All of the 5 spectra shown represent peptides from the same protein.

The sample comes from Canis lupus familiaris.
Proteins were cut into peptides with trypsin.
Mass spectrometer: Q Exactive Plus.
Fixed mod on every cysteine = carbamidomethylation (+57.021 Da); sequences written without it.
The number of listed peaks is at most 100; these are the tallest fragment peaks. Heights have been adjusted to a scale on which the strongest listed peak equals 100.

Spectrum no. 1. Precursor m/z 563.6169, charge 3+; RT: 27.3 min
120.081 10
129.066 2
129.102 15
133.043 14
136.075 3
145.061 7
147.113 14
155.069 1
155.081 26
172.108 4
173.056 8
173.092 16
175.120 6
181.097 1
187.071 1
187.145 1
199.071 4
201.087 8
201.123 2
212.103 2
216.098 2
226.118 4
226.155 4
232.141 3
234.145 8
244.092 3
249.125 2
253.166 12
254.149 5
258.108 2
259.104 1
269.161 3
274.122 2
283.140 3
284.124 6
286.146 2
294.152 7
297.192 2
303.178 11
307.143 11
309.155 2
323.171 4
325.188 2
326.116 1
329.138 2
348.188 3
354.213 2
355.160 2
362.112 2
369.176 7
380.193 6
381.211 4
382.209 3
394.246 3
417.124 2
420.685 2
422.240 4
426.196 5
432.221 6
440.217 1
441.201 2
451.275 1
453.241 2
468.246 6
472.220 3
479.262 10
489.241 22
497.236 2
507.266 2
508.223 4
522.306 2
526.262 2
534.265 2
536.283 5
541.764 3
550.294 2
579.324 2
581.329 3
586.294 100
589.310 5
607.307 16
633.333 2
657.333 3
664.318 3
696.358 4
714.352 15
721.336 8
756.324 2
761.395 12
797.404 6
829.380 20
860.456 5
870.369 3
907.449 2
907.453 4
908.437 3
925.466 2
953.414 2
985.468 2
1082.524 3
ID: GPPGAVGAPGVN[Deamidated]GAPGEAGR
How sure: 0.99
Ions assigned: [(129.066, "int GA"), (145.061, "int N[Deamidated]G-28"), (155.081, "b2"), (173.056, "int N[Deamidated]G"), (173.092, "int EA-28"), (175.120, "y1"), (187.071, "int GE"), (201.087, "int EA"), (226.118, "int PGA"), (232.141, "y2"), (244.092, "int N[Deamidated]GA"), (254.149, "int PGV"), (258.108, "int GEA"), (283.140, "int GAPG"), (284.124, "int PGE"), (303.178, "y3"), (309.155, "b4"), (323.171, "int PPGA"), (325.188, "int PGAV"), (355.160, "int APGE"), (369.176, "int PGVN[Deamidated]"), (380.193, "b5"), (382.209, "int PGAVG"), (422.240, "int PPGAV"), (426.196, "int PGVN[Deamidated]G"), (432.221, "y4"), (472.220, "y5-17"), (479.262, "b6"), (489.241, "y5"), (497.236, "int PGVN[Deamidated]GA"), (536.283, "b7"), (541.764, "y12^2+"), (586.294, "y6"), (589.310, "b8-18"), (657.333, "y7"), (714.352, "y8"), (761.395, "b10"), (829.380, "y9"), (860.456, "b11"), (985.468, "y11"), (1082.524, "y12")]

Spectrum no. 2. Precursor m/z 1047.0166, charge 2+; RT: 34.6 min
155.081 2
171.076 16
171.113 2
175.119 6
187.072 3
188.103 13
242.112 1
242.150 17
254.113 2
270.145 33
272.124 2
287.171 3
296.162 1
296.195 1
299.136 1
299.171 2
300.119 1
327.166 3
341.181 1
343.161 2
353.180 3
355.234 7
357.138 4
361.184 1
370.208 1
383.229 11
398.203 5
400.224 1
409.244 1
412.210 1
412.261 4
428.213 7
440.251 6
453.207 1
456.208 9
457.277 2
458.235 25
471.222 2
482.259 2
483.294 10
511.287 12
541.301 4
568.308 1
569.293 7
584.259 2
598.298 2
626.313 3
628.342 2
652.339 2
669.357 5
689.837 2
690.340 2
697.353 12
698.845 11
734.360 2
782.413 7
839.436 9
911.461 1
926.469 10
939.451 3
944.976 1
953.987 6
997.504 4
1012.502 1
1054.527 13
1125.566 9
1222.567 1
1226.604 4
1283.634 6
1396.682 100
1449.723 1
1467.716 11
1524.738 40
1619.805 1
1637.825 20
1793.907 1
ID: GEP[Oxidation]GVLGAP[Oxidation]GTAGASGPGGLPGER
How sure: 0.90
Ions assigned: [(155.081, "int GP"), (171.076, "int P[Oxidation]G"), (171.113, "int LG"), (175.119, "y1"), (187.072, "b2"), (242.112, "int GAP[Oxidation]"), (242.150, "int LGA"), (270.145, "int P[Oxidation]GV"), (272.124, "a3"), (299.136, "int GAP[Oxidation]G"), (300.119, "b3"), (343.161, "int AP[Oxidation]GT"), (357.138, "b4"), (361.184, "y3"), (383.229, "int P[Oxidation]GVL"), (428.213, "a5"), (440.251, "int P[Oxidation]GVLG"), (456.208, "b5"), (458.235, "y4"), (471.222, "int P[Oxidation]GTAGA"), (511.287, "int P[Oxidation]GVLGA"), (541.301, "a6"), (569.293, "b6"), (626.313, "b7"), (628.342, "y6"), (669.357, "a8"), (689.837, "y16-18^2+"), (690.340, "y16-18^2+ isotope"), (697.353, "b8"), (698.845, "y16^2+"), (734.360, "y17^2+"), (782.413, "y8"), (839.436, "y9"), (926.469, "y10"), (944.976, "y22-18^2+"), (953.987, "y22^2+"), (997.504, "y11"), (1054.527, "y12"), (1125.566, "y13"), (1226.604, "y14"), (1283.634, "y15"), (1396.682, "y16"), (1467.716, "y17"), (1524.738, "y18"), (1619.805, "y19-18"), (1637.825, "y19"), (1793.907, "y21")]

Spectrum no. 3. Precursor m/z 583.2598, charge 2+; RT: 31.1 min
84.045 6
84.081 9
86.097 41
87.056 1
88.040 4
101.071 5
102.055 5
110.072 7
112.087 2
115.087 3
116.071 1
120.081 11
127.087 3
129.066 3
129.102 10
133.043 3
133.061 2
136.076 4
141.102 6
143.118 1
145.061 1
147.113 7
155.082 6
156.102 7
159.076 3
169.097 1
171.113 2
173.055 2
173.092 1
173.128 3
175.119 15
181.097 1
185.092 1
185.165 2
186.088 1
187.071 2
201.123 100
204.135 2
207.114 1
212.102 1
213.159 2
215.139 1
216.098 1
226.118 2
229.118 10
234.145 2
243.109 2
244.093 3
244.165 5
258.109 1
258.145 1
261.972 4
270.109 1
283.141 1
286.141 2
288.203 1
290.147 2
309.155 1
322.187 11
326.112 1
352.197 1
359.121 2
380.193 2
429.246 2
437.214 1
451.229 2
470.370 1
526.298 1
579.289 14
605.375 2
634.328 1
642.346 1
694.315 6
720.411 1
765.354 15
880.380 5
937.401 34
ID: DIGDADQEFR
How sure: 0.99
Ions assigned: [(84.045, "immonium E-18"), (86.097, "immonium L/I"), (88.040, "a1"), (101.071, "immonium Q"), (102.055, "immonium E"), (112.087, "immonium R-17"), (120.081, "immonium F"), (143.118, "int IG-28"), (145.061, "int GD-28"), (159.076, "int DA-28"), (171.113, "int IG"), (173.055, "int GD"), (175.119, "y1"), (187.071, "int DA"), (201.123, "a2"), (216.098, "int DQ-28"), (229.118, "b2"), (244.093, "int DQ"), (258.109, "int QE"), (258.145, "a3"), (286.141, "b3"), (322.187, "y2"), (359.121, "int GDAD"), (451.229, "y3"), (579.289, "y4"), (694.315, "y5"), (765.354, "y6"), (880.380, "y7"), (937.401, "y8")]

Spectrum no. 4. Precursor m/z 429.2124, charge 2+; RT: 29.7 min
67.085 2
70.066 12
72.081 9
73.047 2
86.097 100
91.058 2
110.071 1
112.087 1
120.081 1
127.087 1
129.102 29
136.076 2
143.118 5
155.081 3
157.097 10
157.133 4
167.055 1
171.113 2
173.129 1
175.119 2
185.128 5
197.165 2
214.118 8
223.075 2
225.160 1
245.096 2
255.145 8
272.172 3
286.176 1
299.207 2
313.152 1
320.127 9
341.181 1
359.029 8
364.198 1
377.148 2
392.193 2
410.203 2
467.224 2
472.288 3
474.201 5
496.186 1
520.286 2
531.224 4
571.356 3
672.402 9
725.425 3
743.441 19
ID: GVGLGPGPM[Oxidation]G
How sure: 0.95
Ions assigned: [(70.066, "immonium P"), (72.081, "immonium V"), (86.097, "immonium L/I"), (127.087, "int GP-28"), (129.102, "a2"), (143.118, "int GL-28"), (155.081, "int GP"), (157.097, "b2"), (171.113, "int GL"), (214.118, "b3"), (223.075, "y2"), (245.096, "int PM[Oxidation]"), (313.152, "y4-64"), (320.127, "y3"), (377.148, "y4"), (410.203, "y5-64"), (467.224, "y6-64"), (474.201, "y5"), (520.286, "b7-18"), (531.224, "y6")]

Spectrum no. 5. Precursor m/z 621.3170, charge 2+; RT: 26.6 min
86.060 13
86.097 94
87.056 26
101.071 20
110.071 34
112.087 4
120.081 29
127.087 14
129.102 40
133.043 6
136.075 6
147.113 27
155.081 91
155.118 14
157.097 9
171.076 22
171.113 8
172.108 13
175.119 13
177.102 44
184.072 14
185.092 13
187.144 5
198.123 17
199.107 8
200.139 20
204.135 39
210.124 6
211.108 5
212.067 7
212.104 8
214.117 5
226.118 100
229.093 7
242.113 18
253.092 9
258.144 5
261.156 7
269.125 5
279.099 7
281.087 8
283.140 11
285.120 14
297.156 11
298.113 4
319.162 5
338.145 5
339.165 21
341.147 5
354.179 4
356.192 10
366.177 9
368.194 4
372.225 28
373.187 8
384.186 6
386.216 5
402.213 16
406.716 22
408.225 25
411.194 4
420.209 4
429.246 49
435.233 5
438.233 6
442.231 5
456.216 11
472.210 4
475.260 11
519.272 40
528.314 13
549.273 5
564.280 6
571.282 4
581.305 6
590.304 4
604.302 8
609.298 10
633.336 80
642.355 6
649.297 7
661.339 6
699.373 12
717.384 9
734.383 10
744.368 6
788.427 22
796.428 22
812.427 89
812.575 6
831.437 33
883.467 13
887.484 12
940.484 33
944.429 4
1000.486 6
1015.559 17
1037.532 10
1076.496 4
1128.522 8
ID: GFPGAP[Oxidation]GNVGPAGK
How sure: 0.90
Ions assigned: [(87.056, "immonium N"), (120.081, "immonium F"), (129.102, "y1-18"), (147.113, "y1"), (177.102, "a2"), (204.135, "y2"), (226.118, "int PGA"), (242.113, "int GAP[Oxidation]"), (258.144, "y3-17"), (283.140, "int GPAG"), (285.120, "int P[Oxidation]GN"), (339.165, "int PGAP[Oxidation]"), (368.194, "int NVGP"), (372.225, "y4"), (373.187, "int FPGA"), (384.186, "int P[Oxidation]GNV"), (406.716, "y9^2+"), (429.246, "y5"), (442.231, "y10^2+"), (519.272, "y12^2+"), (528.314, "y6"), (642.355, "y7"), (699.373, "y8"), (812.427, "y9"), (883.467, "y10"), (940.484, "y11"), (1037.532, "y12")]

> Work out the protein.
Collagen alpha-2(I) chain (COL1A2, O46392).

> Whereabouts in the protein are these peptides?
GVGLGPGPMG (85-94), GFPGAPGNVGPAGK (451-464), GEPGVLGAPGTAGASGPGGLPGER (622-645), GPPGAVGAPGVNGAPGEAGR (907-926), DIGDADQEFR (1348-1357).

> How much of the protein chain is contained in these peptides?
The peptides include 78 of the 1366 residues of the protein (6%).